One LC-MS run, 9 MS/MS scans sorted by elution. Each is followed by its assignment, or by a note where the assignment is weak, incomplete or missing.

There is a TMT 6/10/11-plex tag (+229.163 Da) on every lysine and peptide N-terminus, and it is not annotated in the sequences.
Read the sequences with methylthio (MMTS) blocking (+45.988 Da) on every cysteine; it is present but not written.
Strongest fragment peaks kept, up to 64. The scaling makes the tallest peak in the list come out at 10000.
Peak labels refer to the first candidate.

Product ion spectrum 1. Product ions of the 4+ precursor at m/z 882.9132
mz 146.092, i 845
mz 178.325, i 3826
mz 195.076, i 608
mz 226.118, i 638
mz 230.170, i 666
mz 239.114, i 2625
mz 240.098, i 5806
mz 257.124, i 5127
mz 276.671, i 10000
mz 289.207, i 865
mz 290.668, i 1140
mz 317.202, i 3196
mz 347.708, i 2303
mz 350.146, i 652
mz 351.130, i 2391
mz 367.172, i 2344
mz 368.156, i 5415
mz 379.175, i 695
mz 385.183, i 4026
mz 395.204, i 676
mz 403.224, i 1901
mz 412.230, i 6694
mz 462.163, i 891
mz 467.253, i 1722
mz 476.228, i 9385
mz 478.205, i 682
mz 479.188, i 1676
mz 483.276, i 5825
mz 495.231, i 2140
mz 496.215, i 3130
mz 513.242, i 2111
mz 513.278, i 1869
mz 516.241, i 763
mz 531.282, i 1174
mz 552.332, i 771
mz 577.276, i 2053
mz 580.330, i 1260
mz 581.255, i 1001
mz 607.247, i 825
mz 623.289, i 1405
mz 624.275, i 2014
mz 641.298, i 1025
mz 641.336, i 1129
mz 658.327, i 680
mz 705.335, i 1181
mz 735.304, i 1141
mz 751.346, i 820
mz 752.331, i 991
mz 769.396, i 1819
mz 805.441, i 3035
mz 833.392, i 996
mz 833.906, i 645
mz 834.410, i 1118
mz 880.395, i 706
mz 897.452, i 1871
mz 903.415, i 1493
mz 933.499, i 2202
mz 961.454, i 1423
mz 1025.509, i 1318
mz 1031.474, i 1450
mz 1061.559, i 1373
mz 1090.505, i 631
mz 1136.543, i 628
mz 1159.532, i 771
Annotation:
379.175,y3 +GM[+15.9949]R
476.228,y4 +P
577.276,y5 +T
705.335,y6 +Q
833.392,y7 +Q
961.454,y8 +Q
317.202,b1 +S
581.255,b3 +PS[+79.9663]
903.415,b6 +PPQ
1031.474,b7 +Q
1159.532,b8 +Q
412.230,y4-64
513.278,y5-64
641.336,y6-64
769.396,y7-64
897.452,y8-64
1025.509,y9-64
483.276,b3-98
580.330,b4-98
805.441,b6-98
933.499,b7-98
1061.559,b8-98
289.207,a1
385.183,QQQ internal
513.242,QQQQ internal
230.170,tag ion
Sequences that fit:
- SPS[+79.9663]PPQQQQQQQQQQQQQQQQQTPGM[+15.9949]R, probability 90%

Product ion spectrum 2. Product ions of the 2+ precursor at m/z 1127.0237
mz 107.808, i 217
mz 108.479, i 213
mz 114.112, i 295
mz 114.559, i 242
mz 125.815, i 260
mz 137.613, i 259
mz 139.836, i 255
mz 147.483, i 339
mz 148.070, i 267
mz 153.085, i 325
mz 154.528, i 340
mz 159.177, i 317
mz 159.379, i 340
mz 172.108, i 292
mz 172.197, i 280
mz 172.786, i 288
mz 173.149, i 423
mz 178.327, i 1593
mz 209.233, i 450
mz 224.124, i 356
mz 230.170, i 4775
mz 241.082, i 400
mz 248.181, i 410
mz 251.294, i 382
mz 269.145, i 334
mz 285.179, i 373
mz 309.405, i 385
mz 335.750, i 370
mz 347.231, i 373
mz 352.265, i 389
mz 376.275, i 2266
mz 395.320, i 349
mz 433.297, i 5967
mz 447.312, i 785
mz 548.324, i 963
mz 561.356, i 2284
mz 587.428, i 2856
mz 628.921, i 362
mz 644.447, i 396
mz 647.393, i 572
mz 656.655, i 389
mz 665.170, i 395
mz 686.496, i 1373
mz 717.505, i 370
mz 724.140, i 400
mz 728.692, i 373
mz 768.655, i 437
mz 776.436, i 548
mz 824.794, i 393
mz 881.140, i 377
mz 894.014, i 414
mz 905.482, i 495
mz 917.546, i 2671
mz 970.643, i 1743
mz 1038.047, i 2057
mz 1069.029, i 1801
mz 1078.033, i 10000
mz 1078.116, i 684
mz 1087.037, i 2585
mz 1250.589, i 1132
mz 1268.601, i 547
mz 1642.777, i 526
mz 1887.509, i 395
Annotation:
376.275,y1 +K
433.297,y2 +G
548.324,y3 +D
647.393,y4 +V
776.436,y5 +E
905.482,y6 +E
587.428,b1 +K
644.447,b2 +G
917.546,b5 +TGD
1250.589,b8-98
717.505,a3
1078.033,precursor-98(2+)
230.170,tag ion
Sequences that fit:
- KGTGDCS[+79.9663]DEEVDGK, probability 99%

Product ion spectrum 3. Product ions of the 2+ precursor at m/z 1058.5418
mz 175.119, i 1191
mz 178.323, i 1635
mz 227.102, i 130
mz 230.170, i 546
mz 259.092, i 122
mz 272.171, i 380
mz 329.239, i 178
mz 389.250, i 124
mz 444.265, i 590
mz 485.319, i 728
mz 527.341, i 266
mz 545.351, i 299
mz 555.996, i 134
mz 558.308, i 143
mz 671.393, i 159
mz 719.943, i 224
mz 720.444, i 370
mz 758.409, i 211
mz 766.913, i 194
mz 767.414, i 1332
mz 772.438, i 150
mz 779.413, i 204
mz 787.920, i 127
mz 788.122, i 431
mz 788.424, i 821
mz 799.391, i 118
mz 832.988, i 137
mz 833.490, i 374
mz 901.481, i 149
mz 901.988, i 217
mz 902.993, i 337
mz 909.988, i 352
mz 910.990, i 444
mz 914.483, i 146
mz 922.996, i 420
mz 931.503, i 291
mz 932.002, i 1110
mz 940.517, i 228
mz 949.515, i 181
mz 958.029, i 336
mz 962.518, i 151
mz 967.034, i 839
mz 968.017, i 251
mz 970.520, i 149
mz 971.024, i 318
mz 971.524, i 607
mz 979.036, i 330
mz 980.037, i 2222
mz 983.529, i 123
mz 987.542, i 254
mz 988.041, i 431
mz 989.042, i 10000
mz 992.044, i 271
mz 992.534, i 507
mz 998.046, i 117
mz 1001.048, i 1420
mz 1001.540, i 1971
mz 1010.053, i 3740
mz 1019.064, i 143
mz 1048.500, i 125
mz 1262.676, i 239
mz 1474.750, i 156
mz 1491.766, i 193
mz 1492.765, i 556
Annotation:
175.119,y1 +R
329.239,b1 +V
444.265,b2 +D
558.308,b3 +N
671.393,b4 +L
772.438,b5 +T
1491.766,b11
527.341,y4-98
230.170,tag ion
Sequences that fit:
- VDNLTYRTSPDT[+79.9663]LRR, probability 75%
- VDNLTYRTS[+79.9663]PDTLRR, probability 10%
The fragments leave the site open.

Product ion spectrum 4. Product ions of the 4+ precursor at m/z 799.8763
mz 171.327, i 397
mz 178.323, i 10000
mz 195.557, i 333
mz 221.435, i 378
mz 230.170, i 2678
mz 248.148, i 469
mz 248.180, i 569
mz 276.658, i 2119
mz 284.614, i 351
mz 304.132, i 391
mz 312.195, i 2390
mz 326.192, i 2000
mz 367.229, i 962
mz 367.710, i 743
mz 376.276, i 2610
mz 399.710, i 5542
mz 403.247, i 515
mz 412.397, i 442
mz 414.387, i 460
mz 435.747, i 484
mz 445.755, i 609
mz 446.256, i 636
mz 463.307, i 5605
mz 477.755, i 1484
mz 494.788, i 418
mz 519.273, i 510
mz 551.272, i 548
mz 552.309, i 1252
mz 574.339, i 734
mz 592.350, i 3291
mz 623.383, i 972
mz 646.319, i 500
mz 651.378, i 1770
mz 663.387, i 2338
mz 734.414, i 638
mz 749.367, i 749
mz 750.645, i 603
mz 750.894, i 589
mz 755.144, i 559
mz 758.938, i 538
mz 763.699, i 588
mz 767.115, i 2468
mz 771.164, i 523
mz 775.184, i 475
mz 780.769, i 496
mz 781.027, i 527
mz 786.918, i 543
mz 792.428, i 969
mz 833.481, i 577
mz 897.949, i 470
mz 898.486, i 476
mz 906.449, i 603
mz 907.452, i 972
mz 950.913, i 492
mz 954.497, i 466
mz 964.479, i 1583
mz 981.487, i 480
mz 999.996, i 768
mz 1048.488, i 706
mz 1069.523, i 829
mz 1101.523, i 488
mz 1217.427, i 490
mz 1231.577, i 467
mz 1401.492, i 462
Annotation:
376.276,y1 +K
463.307,y2 +S
367.229,b1 +H
248.148,b2(2+) +Q
552.309,b3 +G
276.658,b3(2+)
651.378,b4 +V
326.192,b4(2+)
399.710,b5(2+) +M[+15.9949]
954.497,b7 +VG
477.755,b7(2+)
574.339,y3-17
734.414,b5-64
833.481,b6-64
623.383,a4
304.132,GVM[+15.9949] internal
230.170,tag ion
Sequences that fit:
- HQGVM[+15.9949]VGMGQKDCY[+79.9663]VGDEAQSK, probability 90%

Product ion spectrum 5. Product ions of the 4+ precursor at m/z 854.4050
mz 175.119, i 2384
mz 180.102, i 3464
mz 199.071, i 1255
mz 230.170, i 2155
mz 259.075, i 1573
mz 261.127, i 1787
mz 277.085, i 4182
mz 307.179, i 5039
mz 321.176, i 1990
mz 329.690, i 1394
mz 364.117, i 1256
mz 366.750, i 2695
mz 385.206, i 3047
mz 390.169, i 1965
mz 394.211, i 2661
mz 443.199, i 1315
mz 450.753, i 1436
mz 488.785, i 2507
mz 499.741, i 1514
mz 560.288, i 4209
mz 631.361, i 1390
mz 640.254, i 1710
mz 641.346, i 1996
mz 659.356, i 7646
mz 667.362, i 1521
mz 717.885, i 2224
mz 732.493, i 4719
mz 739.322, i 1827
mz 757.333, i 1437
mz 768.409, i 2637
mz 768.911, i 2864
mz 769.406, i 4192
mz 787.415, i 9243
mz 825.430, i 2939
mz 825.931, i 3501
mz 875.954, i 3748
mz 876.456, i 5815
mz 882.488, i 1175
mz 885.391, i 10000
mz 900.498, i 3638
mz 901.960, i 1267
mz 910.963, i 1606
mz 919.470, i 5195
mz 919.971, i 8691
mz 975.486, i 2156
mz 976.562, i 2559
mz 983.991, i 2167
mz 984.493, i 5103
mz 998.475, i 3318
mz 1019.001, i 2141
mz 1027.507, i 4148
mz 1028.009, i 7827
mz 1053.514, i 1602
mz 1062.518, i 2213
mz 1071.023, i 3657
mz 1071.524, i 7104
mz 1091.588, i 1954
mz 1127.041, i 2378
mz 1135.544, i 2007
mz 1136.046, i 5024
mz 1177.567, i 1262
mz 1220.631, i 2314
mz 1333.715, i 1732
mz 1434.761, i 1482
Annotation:
175.119,y1 +R
732.493,y4 +TKV
366.750,y4(2+)
976.562,y6 +ED
488.785,y6(2+)
1091.588,y7 +D
1220.631,y8 +E
1333.715,y9 +I
667.362,y9(2+)
1434.761,y10 +T
717.885,y10(2+)
768.409,y11(2+) +T
825.430,y12(2+) +N
875.954,y13(2+) +T
919.470,y14(2+) +S
983.991,y15(2+) +E
1027.507,y16(2+) +S
1071.023,y17(2+) +S
1135.544,y18(2+) +E
757.333,b5
885.391,b6 +Q
998.475,b7 +L
910.963,y14-17(2+)
975.486,y15-17(2+)
1019.001,y16-17(2+)
1062.518,y17-17(2+)
1127.041,y18-17(2+)
560.288,b4-98
640.254,b4-18
659.356,b5-98
739.322,b5-18
787.415,b6-98
900.498,b7-98
259.075,M[+15.9949]E-18 internal
261.127,LM[+15.9949] internal
277.085,M[+15.9949]E internal
364.117,M[+15.9949]ES internal
390.169,LM[+15.9949]E internal
230.170,tag ion
768.911,y11(2+) 13C
769.406,y11(2+) 13C2
825.931,y12(2+) 13C
876.456,y13(2+) 13C
919.971,y14(2+) 13C
1028.009,y16(2+) 13C
1071.524,y17(2+) 13C
1136.046,y18(2+) 13C
Sequences that fit:
- SS[+79.9663]SSVQLM[+15.9949]ESSESTNTTIEDEDTKVR, probability 40%
- S[+79.9663]SSSVQLM[+15.9949]ESSESTNTTIEDEDTKVR, probability 30%
- SSS[+79.9663]SVQLM[+15.9949]ESSESTNTTIEDEDTKVR, probability 25%
The fragments leave the site open.

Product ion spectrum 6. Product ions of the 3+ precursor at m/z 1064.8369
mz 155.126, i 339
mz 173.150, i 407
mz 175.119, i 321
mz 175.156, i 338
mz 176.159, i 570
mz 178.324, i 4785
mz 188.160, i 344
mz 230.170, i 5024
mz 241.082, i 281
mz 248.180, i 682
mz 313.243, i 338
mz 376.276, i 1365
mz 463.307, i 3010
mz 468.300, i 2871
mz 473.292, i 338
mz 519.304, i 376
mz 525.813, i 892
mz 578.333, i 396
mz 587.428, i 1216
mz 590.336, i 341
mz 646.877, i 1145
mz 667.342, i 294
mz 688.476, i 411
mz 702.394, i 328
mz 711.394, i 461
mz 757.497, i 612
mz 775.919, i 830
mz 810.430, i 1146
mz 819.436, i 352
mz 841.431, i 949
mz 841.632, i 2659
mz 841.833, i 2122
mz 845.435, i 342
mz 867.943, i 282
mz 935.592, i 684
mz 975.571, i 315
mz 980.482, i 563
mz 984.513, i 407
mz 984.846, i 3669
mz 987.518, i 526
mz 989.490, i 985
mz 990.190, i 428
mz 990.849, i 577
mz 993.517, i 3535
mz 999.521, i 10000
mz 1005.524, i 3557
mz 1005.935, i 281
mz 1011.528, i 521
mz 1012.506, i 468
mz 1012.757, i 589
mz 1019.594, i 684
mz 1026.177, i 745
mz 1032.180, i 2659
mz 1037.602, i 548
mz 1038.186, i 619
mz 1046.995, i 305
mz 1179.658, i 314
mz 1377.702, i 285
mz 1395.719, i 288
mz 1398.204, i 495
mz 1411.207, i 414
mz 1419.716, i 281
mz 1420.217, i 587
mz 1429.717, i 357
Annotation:
376.276,y1 +K
463.307,y2 +S
578.333,y3 +D
935.592,y4 +K
468.300,y4(2+)
525.813,y5(2+) +D
1179.658,y6 +E
590.336,y6(2+)
646.877,y7(2+) +L
711.394,y8(2+) +E
775.919,y9(2+) +E
587.428,b1 +K
688.476,b2 +T
702.394,y8-18(2+)
810.430,y10-98(2+)
867.943,y11-98(2+)
989.490,y13-98(2+)
1046.995,y14-98(2+)
757.497,b3-98
1019.594,b5-98
1377.702,b8-98
1032.180,precursor-98(3+)
230.170,tag ion
Sequences that fit:
- KTS[+79.9663]FDENDS[+79.9663]EELEDKDSK, probability 95%

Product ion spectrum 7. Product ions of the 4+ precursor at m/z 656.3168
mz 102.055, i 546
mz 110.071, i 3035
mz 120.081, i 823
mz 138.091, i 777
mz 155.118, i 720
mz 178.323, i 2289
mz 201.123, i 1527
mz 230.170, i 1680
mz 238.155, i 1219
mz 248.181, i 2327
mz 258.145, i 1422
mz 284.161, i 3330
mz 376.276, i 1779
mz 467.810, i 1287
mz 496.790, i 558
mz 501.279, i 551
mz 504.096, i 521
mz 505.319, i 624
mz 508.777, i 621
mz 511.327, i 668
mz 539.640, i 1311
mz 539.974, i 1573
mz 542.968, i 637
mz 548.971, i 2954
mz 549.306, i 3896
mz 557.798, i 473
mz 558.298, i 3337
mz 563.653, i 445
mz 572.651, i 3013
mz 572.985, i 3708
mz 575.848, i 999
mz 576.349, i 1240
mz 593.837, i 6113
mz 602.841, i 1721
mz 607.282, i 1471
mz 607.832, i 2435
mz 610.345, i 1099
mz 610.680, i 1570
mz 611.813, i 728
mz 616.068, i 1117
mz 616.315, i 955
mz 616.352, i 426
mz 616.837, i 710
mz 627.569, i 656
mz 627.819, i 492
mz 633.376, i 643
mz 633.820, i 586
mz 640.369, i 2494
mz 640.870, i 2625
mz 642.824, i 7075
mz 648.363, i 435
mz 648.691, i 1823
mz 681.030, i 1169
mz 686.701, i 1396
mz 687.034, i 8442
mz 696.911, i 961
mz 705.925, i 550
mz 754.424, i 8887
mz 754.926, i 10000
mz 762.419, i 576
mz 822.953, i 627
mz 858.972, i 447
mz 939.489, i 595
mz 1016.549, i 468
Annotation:
467.810,b4(2+)
511.327,b5(2+) +S
575.848,b6(2+) +E
640.369,b7(2+) +E
696.911,b8(2+) +L
754.424,b9(2+) +D
822.953,b10(2+) +H
548.971,b10(3+)
572.651,b11(3+) +A
610.345,b12(3+) +L
648.363,b13(3+) +N
686.701,b14(3+) +D
102.055,imm. E
110.071,imm. H
230.170,tag ion
549.306,b10(3+) 13C
572.985,b11(3+) 13C
576.349,b6(2+) 13C
610.680,b12(3+) 13C
640.870,b7(2+) 13C
754.926,b9(2+) 13C
Sequences that fit:
- YKAISEELDHALNDM[+15.9949]TS[+79.9663]M, probability 45%
- YKAISEELDHALNDM[+15.9949]T[+79.9663]SM, probability 35%
- YKAISEELDHALNDMT[+79.9663]SM[+15.9949], probability 10%
The fragments leave the site open.

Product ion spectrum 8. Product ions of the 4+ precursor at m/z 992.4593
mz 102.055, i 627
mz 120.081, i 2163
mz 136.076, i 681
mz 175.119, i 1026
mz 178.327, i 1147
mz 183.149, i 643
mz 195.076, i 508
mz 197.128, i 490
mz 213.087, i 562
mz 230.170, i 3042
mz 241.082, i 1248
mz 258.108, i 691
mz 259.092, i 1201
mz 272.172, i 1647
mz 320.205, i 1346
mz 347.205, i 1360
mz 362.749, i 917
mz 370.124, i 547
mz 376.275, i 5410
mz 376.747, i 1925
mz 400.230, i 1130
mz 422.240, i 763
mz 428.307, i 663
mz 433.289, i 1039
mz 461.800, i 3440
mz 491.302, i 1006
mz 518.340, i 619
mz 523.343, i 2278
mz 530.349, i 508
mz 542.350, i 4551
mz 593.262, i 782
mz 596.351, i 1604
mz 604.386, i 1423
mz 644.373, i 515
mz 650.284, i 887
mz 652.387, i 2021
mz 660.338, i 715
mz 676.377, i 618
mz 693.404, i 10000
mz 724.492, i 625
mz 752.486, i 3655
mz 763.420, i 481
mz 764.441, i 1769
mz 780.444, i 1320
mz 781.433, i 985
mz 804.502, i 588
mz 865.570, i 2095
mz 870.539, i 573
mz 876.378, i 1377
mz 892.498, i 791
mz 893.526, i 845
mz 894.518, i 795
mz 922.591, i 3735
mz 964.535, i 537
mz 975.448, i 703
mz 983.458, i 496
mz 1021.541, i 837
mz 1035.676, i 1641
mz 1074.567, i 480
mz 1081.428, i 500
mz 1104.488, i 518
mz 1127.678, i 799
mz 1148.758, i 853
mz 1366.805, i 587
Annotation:
175.119,y1 +R
272.172,y2 +P
400.230,y3 +Q
596.351,y5 +PV
693.404,y6 +P
347.205,y6(2+)
764.441,y7 +A
892.498,y8 +Q
1021.541,y9 +E
428.307,b2 +VV
542.350,b3 +N
752.486,b5 +PL
865.570,b6 +I
922.591,b7 +G
1035.676,b8 +L
1148.758,b9 +L
676.377,y6-17
724.492,a5
197.128,PV internal
241.082,EE-18 internal
258.108,EQ internal
259.092,EE internal
422.240,PPVQ internal
102.055,imm. E
136.076,imm. Y
230.170,tag ion
Sequences that fit:
- VVNPLIGLLGEYGGDSDY[+79.9663]EEEEEEEQAPPVQPR, probability 40%
- VVNPLIGLLGEY[+79.9663]GGDSDYEEEEEEEQAPPVQPR, probability 40%
- VVNPLIGLLGEYGGDS[+79.9663]DYEEEEEEEQAPPVQPR, probability 5%
The fragments leave the site open.

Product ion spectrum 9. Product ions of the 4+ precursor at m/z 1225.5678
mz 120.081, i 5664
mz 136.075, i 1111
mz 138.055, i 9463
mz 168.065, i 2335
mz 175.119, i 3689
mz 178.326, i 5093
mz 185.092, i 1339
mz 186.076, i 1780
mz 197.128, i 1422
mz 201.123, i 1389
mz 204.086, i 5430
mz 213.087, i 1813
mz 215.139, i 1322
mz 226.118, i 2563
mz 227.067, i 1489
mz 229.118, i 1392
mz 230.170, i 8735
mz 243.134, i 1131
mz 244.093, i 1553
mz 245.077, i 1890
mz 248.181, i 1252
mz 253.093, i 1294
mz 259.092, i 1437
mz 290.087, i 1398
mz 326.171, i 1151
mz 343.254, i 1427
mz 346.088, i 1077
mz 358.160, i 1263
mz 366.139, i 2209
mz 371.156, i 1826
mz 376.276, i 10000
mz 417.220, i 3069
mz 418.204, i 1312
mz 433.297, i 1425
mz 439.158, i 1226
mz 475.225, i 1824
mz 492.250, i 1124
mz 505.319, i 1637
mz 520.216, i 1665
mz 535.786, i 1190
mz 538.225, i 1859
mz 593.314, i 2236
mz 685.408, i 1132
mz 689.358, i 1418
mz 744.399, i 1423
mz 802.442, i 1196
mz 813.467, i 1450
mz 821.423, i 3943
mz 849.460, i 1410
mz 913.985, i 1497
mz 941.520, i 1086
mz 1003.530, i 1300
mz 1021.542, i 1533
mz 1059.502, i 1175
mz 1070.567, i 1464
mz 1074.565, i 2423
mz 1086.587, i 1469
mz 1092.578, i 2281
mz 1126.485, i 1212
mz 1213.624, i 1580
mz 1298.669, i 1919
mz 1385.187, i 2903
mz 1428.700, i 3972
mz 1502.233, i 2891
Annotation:
175.119,y1 +R
418.204,y3 +NE
475.225,y4 +G
689.358,y6 +TI
802.442,y7 +I
1086.587,y10 +GQV
1298.669,y12 +PD
343.254,b1 +L
492.250,b2 +C
120.081,imm. F
136.075,imm. Y
230.170,tag ion
Sequences that fit:
- LCY[+79.9663]VALDFEQEMATAASSSSLEKGY[+79.9663]ELPDGQVITIGNER, probability 30%
- LCY[+79.9663]VALDFEQEMATAAS[+79.9663]SSSLEKGYELPDGQVITIGNER, probability 5%
- LCY[+79.9663]VALDFEQEMATAASS[+79.9663]SSLEKGYELPDGQVITIGNER, probability 5%
- LCY[+79.9663]VALDFEQEMATAASSS[+79.9663]SLEKGYELPDGQVITIGNER, probability 5%
The fragments leave the site open.

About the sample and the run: The sample under study is from Mus musculus. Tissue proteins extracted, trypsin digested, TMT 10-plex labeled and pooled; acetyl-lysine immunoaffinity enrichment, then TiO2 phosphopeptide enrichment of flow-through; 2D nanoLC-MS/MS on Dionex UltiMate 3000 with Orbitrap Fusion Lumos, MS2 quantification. Conditions of this sample: strain: C57BL/6J; material: quadriceps muscle; extract: TiO2 phosphopeptide enrichment (acetyl-lysine flow-through); sex: male; mixed groups: young, aged, aged + Corylin, pooled reference. Cleavage enzyme: trypsin. Which instrument? Orbitrap Fusion Lumos.